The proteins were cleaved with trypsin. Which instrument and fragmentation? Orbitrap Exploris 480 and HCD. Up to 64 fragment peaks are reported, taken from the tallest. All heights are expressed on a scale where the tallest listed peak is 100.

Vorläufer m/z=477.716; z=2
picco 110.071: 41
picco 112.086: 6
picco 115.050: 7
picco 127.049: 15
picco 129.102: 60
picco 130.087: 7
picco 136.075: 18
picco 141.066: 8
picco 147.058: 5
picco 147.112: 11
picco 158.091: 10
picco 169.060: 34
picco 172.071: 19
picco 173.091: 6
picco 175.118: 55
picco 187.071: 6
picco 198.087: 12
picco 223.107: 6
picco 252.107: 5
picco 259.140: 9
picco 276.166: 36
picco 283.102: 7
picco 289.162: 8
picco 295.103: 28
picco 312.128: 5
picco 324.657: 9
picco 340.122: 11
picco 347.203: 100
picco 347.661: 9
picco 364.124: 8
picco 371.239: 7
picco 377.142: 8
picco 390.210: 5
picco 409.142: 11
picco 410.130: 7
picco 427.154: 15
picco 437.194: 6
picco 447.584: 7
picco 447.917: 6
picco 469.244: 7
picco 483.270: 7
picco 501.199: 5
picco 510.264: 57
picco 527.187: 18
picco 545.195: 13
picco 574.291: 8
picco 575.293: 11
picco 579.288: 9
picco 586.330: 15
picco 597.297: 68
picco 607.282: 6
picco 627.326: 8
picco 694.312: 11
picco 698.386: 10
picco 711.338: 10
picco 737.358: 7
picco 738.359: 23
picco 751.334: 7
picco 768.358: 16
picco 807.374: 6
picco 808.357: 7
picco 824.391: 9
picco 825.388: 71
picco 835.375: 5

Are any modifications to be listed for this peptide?
No, nothing to report.

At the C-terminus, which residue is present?
Arginine [R].

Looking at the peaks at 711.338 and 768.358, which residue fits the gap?
Between the peaks lies a gap of 57.020, matching glycine (G), for which the residue mass is 57.021.

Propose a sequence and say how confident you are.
{"EGGNSYATR": 0.99}

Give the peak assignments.
imm R-NH3	112.086
internal GG	115.050
imm Y	136.075
y1-NH3	158.091
b2-H2O	169.060
internal GN	172.071
internal AT	173.091
y1	175.118
b2	187.071
y2-NH3	259.140
y2	276.166
b4-H2O	340.122
y3	347.203
y6-NH3^2	347.661
b5-H2O	427.154
y4	510.264
y5-H2O	579.288
y5	597.297
y6-NH3	694.312
y6	711.338
y7-NH3	751.334
y7	768.358
y8-H2O	807.374
y8-NH3	808.357
y8	825.388

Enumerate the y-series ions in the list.
y1, y2, y3, y4, y5, y6, y7 and y8.

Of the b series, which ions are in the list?
b2.

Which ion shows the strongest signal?
Ion: y3. m/z: 347.203. Corresponds to the last 3 residues (ATR), charge 1+.

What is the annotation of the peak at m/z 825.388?
Assignment for m/z 825.388: y8, i.e. the last 8 residues (GGNSYATR), charge 1+.